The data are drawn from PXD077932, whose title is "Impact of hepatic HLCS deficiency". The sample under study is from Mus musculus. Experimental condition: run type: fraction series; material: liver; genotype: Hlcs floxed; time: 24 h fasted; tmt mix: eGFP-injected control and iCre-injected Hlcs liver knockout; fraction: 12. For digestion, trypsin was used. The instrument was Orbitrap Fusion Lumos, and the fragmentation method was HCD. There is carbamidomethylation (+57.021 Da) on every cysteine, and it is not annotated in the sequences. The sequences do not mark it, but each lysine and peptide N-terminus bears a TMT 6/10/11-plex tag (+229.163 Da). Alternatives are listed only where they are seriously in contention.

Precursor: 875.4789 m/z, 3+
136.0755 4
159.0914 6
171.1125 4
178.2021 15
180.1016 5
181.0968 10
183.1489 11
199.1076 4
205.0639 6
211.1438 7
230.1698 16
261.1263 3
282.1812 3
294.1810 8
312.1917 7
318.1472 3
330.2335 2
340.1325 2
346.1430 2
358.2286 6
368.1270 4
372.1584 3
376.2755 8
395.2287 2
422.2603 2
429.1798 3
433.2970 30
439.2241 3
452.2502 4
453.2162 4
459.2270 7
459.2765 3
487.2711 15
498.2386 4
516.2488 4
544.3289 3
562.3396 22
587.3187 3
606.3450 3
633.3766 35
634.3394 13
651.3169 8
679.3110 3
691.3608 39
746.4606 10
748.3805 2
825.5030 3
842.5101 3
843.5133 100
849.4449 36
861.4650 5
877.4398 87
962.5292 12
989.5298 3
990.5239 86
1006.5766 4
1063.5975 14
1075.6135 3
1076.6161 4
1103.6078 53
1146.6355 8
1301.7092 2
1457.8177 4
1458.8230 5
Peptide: QEFGWIIPTLM(ox)GYPLAEGK
Assignment confidence: 99%
Modifications: oxidation on M11 | Calculated mass: 2623.4126 Da | Share of listed intensity explained: 91% | Bond coverage: 16 of 18 | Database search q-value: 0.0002 | Protein match: Carboxylesterase 1D (Ces1d, Q8VCT4) | Organism: Mus musculus | Measured neutral mass: 2623.415 Da | Order not shown by the fragments: P8-T9, L10-M11
Explained peaks: y1 +K at 376.2755, y2 +G at 433.2970, y3 +E at 562.3396, y4 +A at 633.3766, y5 +L at 746.4606, y6 +P at 843.5133, y6²⁺ at 422.2603, y7 +Y at 1006.5766, y8 +G at 1063.5975, b1 +Q at 358.2286, b2 +E at 487.2711, b3 +F at 634.3394, b4 +G at 691.3608, b5 +W at 877.4398, b6 +I at 990.5239, b7 +I at 1103.6078, b9 +PT at 1301.7092, y3-H2O at 544.3289, y6-H2O at 825.5030, y9-CH4SO at 1146.6355, y12-CH4SO at 1457.8177, a1 at 330.2335, a2 at 459.2765, a3 at 606.3450, a5 at 849.4449, a6 at 962.5292, a7 at 1075.6135, int. PT-CO at 171.1125, int. PT-H2O at 181.0968, int. IP-CO at 183.1489, int. PT at 199.1076, int. M(ox)G at 205.0639, int. IP at 211.1438, int. LM(ox) at 261.1263, int. PLA at 282.1812, int. IPT-H2O at 294.1810, int. IPT at 312.1917, int. LM(ox)G at 318.1472, int. M(ox)GY at 368.1270, int. PTLM(ox) at 459.2270, int. PTLM(ox)G at 516.2488, int. PTLM(ox)GY at 679.3110, imm. Y at 136.0755, imm. W at 159.0914, intact tag at 230.1698, a7 13C at 1076.6161, y12-CH4SO 13C at 1458.8230